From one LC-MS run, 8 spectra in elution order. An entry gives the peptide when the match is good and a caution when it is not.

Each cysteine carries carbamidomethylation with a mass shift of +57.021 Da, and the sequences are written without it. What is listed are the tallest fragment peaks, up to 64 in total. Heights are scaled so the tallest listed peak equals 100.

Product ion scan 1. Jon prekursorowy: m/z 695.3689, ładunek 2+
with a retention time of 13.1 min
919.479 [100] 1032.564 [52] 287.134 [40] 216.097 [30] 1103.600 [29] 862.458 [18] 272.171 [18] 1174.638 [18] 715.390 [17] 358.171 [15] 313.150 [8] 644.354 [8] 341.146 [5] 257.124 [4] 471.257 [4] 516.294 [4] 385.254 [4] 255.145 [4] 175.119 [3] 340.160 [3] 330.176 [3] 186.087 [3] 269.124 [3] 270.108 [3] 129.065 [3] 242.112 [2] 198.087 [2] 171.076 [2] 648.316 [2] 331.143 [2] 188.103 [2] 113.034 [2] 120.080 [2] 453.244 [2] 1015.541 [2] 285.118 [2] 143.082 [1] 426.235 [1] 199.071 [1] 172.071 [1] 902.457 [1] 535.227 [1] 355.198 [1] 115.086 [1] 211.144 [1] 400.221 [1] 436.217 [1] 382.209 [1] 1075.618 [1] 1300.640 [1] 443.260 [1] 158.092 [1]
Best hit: TNAALGFAQMLPR
Confidence in the match: 0.99
PTMs: none
Mass error: -0.1 ppm
Bond coverage: 11 of 12
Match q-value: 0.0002
Ions assigned:
919.479 [100][y8] 1032.564 [52][y9] 287.134 [40][b3] 216.097 [30][b2] 1103.600 [29][y10] 862.458 [18][y7] 272.171 [18][y2] 1174.638 [18][y11] 715.390 [17][y6] 358.171 [15][b4] 313.150 [8][n/a] 644.354 [8][y5] 341.146 [5][b4-NH3] 257.124 [4][int NAA] 471.257 [4][b5] 516.294 [4][y4] 385.254 [4][y3] 255.145 [4][y2-NH3] 175.119 [3][y1] 340.160 [3][b4-H2O] 330.176 [3][a4] 186.087 [3][int NA] 269.124 [3][b3-H2O] 270.108 [3][b3-NH3] 129.065 [3][n/a] 242.112 [2][n/a] 198.087 [2][b2-H2O] 171.076 [2][n/a] 648.316 [2][n/a] 331.143 [2][int AQM] 188.103 [2][a2] 113.034 [2][n/a] 120.080 [2][imm. F] 453.244 [2][b5-H2O] 1015.541 [2][y9-NH3] 285.118 [2][n/a] 143.082 [1][int AA] 426.235 [1][n/a] 199.071 [1][b2-NH3] 172.071 [1][n/a] 902.457 [1][y8-NH3] 535.227 [1][n/a] 355.198 [1][n/a] 115.086 [1][int AA-CO] 211.144 [1][int LP] 400.221 [1][n/a] 436.217 [1][n/a] 382.209 [1][n/a] 1075.618 [1][n/a] 1300.640 [1][n/a] 443.260 [1][a5] 158.092 [1][y1-NH3]

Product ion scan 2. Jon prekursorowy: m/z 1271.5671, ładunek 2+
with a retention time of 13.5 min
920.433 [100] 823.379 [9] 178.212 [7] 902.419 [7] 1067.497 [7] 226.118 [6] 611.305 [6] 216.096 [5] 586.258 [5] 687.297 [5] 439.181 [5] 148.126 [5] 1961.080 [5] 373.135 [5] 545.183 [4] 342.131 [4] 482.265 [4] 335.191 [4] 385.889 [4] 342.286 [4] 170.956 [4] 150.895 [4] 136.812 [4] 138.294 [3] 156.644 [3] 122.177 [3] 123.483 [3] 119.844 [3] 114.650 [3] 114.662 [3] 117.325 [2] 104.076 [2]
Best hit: ISQEDGDEQPQFTFPPDEFTSK
Confidence in the match: 0.90
PTMs: none
Mass error: +0.5 ppm
Bond coverage: 6 of 21
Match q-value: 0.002
Ions assigned:
920.433 [100][y8] 823.379 [9][y7] 178.212 [7][n/a] 902.419 [7][y8-H2O] 1067.497 [7][y9] 226.118 [6][int QP] 611.305 [6][y5] 216.096 [5][int SQ] 586.258 [5][n/a] 687.297 [5][int PPDEFT] 439.181 [5][int PPDE] 148.126 [5][n/a] 1961.080 [5][n/a] 373.135 [5][int QED] 545.183 [4][n/a] 342.131 [4][n/a] 482.265 [4][y4] 335.191 [4][y3] 385.889 [4][n/a] 342.286 [4][n/a] 170.956 [4][n/a] 150.895 [4][n/a] 136.812 [4][n/a] 138.294 [3][n/a] 156.644 [3][n/a] 122.177 [3][n/a] 123.483 [3][n/a] 119.844 [3][n/a] 114.650 [3][n/a] 114.662 [3][n/a] 117.325 [2][n/a] 104.076 [2][n/a]

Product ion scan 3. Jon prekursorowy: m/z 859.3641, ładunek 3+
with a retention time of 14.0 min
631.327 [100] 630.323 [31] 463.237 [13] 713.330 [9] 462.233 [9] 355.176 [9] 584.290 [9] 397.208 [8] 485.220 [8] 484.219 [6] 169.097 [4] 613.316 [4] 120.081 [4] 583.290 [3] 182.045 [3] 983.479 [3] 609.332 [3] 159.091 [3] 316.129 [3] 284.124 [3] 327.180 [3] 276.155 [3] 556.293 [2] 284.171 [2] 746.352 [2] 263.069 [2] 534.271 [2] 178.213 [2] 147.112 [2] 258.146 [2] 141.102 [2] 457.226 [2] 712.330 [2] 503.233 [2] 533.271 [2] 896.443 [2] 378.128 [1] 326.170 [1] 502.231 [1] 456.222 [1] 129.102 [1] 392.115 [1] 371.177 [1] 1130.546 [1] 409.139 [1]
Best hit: DM[Oxidation]EQFFDDLSDSFSGTEPEVHK
Confidence in the match: 0.90
PTMs: oxidation on M2
Mass error: +0.3 ppm
Bond coverage: 8 of 21
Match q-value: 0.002
Ions assigned:
631.327 [100][n/a] 630.323 [31][n/a] 463.237 [13][n/a] 713.330 [9][n/a] 462.233 [9][n/a] 355.176 [9][n/a] 584.290 [9][n/a] 397.208 [8][n/a] 485.220 [8][n/a] 484.219 [6][n/a] 169.097 [4][n/a] 613.316 [4][n/a] 120.081 [4][imm. F] 583.290 [3][n/a] 182.045 [3][n/a] 983.479 [3][y9] 609.332 [3][y5] 159.091 [3][n/a] 316.129 [3][n/a] 284.124 [3][n/a] 327.180 [3][n/a] 276.155 [3][n/a] 556.293 [2][n/a] 284.171 [2][y2] 746.352 [2][n/a] 263.069 [2][b2] 534.271 [2][n/a] 178.213 [2][n/a] 147.112 [2][y1] 258.146 [2][n/a] 141.102 [2][n/a] 457.226 [2][n/a] 712.330 [2][n/a] 503.233 [2][n/a] 533.271 [2][n/a] 896.443 [2][y8] 378.128 [1][n/a] 326.170 [1][n/a] 502.231 [1][n/a] 456.222 [1][n/a] 129.102 [1][y1-H2O] 392.115 [1][b3] 371.177 [1][n/a] 1130.546 [1][y10] 409.139 [1][n/a]

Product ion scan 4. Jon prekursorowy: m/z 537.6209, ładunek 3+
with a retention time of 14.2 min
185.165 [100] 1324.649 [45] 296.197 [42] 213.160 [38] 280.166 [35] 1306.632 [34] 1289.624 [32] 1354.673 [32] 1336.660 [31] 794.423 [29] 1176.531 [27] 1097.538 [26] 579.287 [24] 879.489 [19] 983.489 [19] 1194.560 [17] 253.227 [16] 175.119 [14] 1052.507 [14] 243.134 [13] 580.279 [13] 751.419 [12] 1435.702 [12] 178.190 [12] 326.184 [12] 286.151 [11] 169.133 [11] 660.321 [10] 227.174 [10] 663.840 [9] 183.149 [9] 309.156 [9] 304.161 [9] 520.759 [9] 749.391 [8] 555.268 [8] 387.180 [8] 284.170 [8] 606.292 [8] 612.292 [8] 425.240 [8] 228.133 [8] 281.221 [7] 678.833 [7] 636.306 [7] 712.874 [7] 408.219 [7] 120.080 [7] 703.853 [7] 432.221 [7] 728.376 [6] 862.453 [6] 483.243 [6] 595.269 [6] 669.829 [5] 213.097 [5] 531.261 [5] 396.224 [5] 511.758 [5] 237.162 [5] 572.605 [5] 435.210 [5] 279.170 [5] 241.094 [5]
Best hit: no reliable match

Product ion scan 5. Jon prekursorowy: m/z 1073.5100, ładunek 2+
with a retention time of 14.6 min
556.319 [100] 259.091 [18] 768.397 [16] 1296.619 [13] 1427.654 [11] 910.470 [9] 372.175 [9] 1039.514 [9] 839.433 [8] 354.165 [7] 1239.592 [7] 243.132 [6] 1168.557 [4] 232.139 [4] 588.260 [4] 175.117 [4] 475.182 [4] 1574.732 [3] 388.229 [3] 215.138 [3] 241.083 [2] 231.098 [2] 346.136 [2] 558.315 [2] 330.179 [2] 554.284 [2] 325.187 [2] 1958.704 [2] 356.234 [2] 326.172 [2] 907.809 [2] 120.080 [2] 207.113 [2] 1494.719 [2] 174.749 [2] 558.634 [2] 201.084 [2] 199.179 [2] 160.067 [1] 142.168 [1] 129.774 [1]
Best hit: EELLSFMGAEEAAPDPAGVGR
Confidence in the match: 0.99
PTMs: none
Mass error: +0.3 ppm
Bond coverage: 15 of 20
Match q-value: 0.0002
Ions assigned:
556.319 [100][y6] 259.091 [18][b2] 768.397 [16][y8] 1296.619 [13][y14] 1427.654 [11][y15] 910.470 [9][y10] 372.175 [9][b3] 1039.514 [9][y11] 839.433 [8][y9] 354.165 [7][b3-H2O] 1239.592 [7][y13] 243.132 [6][int EL] 1168.557 [4][y12] 232.139 [4][y2] 588.260 [4][n/a] 175.117 [4][y1] 475.182 [4][n/a] 1574.732 [3][y16] 388.229 [3][y4] 215.138 [3][int EL-CO] 241.083 [2][b2-H2O] 231.098 [2][a2] 346.136 [2][n/a] 558.315 [2][n/a] 330.179 [2][n/a] 554.284 [2][b5-H2O] 325.187 [2][int PAGV] 1958.704 [2][n/a] 356.234 [2][n/a] 326.172 [2][n/a] 907.809 [2][n/a] 120.080 [2][imm. F] 207.113 [2][n/a] 1494.719 [2][n/a] 174.749 [2][n/a] 558.634 [2][n/a] 201.084 [2][n/a] 199.179 [2][n/a] 160.067 [1][n/a] 142.168 [1][n/a] 129.774 [1][n/a]

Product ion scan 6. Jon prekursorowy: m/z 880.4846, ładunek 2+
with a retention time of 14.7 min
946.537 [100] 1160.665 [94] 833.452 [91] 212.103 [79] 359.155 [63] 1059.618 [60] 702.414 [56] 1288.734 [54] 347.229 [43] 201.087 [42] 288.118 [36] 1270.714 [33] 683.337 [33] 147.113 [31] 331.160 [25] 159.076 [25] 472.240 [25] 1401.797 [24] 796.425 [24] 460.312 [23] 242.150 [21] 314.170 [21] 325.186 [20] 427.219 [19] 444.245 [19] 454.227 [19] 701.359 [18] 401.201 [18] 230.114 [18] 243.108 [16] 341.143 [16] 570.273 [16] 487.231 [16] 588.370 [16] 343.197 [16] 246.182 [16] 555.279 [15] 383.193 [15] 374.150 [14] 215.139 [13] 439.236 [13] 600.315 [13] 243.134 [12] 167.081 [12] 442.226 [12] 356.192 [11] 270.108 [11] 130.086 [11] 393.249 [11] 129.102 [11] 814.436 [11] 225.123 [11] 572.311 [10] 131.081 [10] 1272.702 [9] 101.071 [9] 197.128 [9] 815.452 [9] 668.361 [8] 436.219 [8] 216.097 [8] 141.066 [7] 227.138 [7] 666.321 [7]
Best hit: ASAELQTLLMNQLTVK
Confidence in the match: 0.99
PTMs: none
Mass error: -0.2 ppm
Bond coverage: 14 of 15
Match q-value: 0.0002
Ions assigned:
946.537 [100][y8] 1160.665 [94][y10] 833.452 [91][y7] 212.103 [79][b3-H2O] 359.155 [63][b4] 1059.618 [60][y9] 702.414 [56][y6] 1288.734 [54][y11] 347.229 [43][y3] 201.087 [42][int AE] 288.118 [36][int SAE] 1270.714 [33][y11-H2O] 683.337 [33][b7-H2O] 147.113 [31][y1] 331.160 [25][a4] 159.076 [25][b2] 472.240 [25][b5] 1401.797 [24][y12] 796.425 [24][b8-H2O] 460.312 [23][y4] 242.150 [21][int LQ] 314.170 [21][int AEL] 325.186 [20][int LQT-H2O] 427.219 [19][n/a] 444.245 [19][a5] 454.227 [19][b5-H2O] 701.359 [18][n/a] 401.201 [18][int SAEL] 230.114 [18][b3] 243.108 [16][int NQ] 341.143 [16][b4-H2O] 570.273 [16][n/a] 487.231 [16][int LMNQ] 588.370 [16][y5] 343.197 [16][int LQT] 246.182 [16][y2] 555.279 [15][n/a] 383.193 [15][n/a] 374.150 [14][int MNQ] 215.139 [13][int TL] 439.236 [13][n/a] 600.315 [13][n/a] 243.134 [12][int EL] 167.081 [12][n/a] 442.226 [12][int AELQ] 356.192 [11][int NQL] 270.108 [11][int SAE-H2O] 130.086 [11][y1-NH3] 393.249 [11][n/a] 129.102 [11][y1-H2O] 814.436 [11][b8] 225.123 [11][int EL-H2O] 572.311 [10][n/a] 131.081 [10][a2] 1272.702 [9][n/a] 101.071 [9][imm. Q] 197.128 [9][int TL-H2O] 815.452 [9][y7-H2O] 668.361 [8][n/a] 436.219 [8][n/a] 216.097 [8][n/a] 141.066 [7][b2-H2O] 227.138 [7][n/a] 666.321 [7][n/a]

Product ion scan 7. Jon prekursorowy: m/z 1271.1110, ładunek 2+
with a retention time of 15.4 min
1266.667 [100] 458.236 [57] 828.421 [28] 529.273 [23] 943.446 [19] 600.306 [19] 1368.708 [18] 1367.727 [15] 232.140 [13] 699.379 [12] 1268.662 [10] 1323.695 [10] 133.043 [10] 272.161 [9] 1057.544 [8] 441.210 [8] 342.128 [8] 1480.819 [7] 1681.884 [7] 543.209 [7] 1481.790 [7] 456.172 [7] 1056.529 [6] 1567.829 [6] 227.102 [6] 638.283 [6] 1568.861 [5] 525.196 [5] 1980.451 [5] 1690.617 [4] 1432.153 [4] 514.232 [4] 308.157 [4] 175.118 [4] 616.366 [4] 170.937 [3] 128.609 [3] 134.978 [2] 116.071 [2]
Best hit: TGLCSPEDNSLTPLLDEVAAPEGR
Confidence in the match: 0.99
PTMs: only the fixed ones
Mass error: +0.4 ppm
Bond coverage: 15 of 23
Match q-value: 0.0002
Ions assigned:
1266.667 [100][y12] 458.236 [57][y4] 828.421 [28][y8] 529.273 [23][y5] 943.446 [19][y9] 600.306 [19][y6] 1368.708 [18][n/a] 1367.727 [15][y13] 232.140 [13][y2] 699.379 [12][y7] 1268.662 [10][n/a] 1323.695 [10][n/a] 133.043 [10][imm. C(cam)] 272.161 [9][b3] 1057.544 [8][n/a] 441.210 [8][y4-NH3] 342.128 [8][int PED] 1480.819 [7][y14] 1681.884 [7][y16] 543.209 [7][int PEDNS] 1481.790 [7][n/a] 456.172 [7][int PEDN] 1056.529 [6][y10] 1567.829 [6][y15] 227.102 [6][int PE] 638.283 [6][n/a] 1568.861 [5][n/a] 525.196 [5][n/a] 1980.451 [5][n/a] 1690.617 [4][n/a] 1432.153 [4][n/a] 514.232 [4][n/a] 308.157 [4][n/a] 175.118 [4][y1] 616.366 [4][n/a] 170.937 [3][n/a] 128.609 [3][n/a] 134.978 [2][n/a] 116.071 [2][n/a]

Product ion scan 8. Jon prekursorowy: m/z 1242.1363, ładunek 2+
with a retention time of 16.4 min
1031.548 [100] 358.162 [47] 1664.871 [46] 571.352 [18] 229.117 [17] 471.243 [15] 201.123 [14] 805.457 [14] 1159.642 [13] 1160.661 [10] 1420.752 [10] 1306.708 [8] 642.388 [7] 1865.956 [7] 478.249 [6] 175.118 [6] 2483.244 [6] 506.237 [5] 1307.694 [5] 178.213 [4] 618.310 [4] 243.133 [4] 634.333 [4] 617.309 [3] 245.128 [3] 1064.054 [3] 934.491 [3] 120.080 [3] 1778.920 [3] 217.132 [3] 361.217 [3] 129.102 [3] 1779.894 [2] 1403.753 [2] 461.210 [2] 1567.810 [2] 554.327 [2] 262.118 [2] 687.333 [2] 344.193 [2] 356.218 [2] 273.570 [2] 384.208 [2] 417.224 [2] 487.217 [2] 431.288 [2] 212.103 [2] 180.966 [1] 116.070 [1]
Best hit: DLELFSNPFNFKPEYAPISVR
Confidence in the match: 0.99
PTMs: none
Mass error: +1.9 ppm
Bond coverage: 17 of 20
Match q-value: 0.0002
Ions assigned:
1031.548 [100][y9] 358.162 [47][b3] 1664.871 [46][y14] 571.352 [18][y5] 229.117 [17][b2] 471.243 [15][b4] 201.123 [14][a2] 805.457 [14][y7] 1159.642 [13][y10] 1160.661 [10][n/a] 1420.752 [10][y12] 1306.708 [8][y11] 642.388 [7][y6] 1865.956 [7][y16] 478.249 [6][n/a] 175.118 [6][y1] 2483.244 [6][precursor] 506.237 [5][int PFNF] 1307.694 [5][n/a] 178.213 [4][n/a] 618.310 [4][b5] 243.133 [4][int LE] 634.333 [4][int PFNFK] 617.309 [3][n/a] 245.128 [3][int PF] 1064.054 [3][n/a] 934.491 [3][y8] 120.080 [3][imm. F] 1778.920 [3][y15] 217.132 [3][int PF-CO] 361.217 [3][y3] 129.102 [3][n/a] 1779.894 [2][n/a] 1403.753 [2][n/a] 461.210 [2][n/a] 1567.810 [2][y13] 554.327 [2][y5-NH3] 262.118 [2][int FN] 687.333 [2][b6-H2O] 344.193 [2][y3-NH3] 356.218 [2][int LEL] 273.570 [2][n/a] 384.208 [2][n/a] 417.224 [2][n/a] 487.217 [2][n/a] 431.288 [2][n/a] 212.103 [2][int NP] 180.966 [1][n/a] 116.070 [1][n/a]

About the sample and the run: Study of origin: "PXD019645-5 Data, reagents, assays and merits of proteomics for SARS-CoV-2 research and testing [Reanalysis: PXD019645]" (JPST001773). Deep-scale proteomes of cell line models used in SARS-CoV-2 research (Calu-3, Caco-2, ACE2-transfected A549, Vero E6) and proteome changes upon viral infection of Vero E6 cells, reanalysed here. Cell lysate digested and fractionated offline (about 48 fractions); fractions analysed by LC-MS/MS on an Orbitrap Fusion Lumos, processed with MaxQuant. Proteolysis was carried out with trypsin. Recorded on Orbitrap Fusion Lumos.